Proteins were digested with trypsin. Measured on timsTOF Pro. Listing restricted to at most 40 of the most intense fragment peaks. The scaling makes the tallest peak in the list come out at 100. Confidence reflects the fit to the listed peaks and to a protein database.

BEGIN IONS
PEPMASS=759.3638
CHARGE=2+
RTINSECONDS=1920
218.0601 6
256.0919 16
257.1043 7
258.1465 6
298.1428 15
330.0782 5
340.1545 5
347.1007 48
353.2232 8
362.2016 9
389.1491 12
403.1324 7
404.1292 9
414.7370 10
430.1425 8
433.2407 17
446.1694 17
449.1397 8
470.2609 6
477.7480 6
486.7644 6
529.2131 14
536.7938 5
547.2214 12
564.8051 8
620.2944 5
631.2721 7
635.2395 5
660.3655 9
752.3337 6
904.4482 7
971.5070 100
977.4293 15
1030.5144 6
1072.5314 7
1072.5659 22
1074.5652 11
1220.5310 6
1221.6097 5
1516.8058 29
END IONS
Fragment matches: 218.0601: b2, 258.1465: y2-NH3, 347.1007: b3, 389.1491: int C(cam)EV, 433.2407: y4, 446.1694: b4, 477.7480: y9-NH3^2, 529.2131: b5-H2O, 536.7938: y10^2, 547.2214: b5, 660.3655: y6, 971.5070: y9, 1072.5659: y10
Candidates:
* GC(cam)EVTPDVNISAQK (90%)
Calculated mass: 1516.7192 Da | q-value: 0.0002 | Precursor neutral mass: 1516.713 Da | Residues whose order the peaks leave open: G1-C2, P6-V8, N9-I10, S11-K14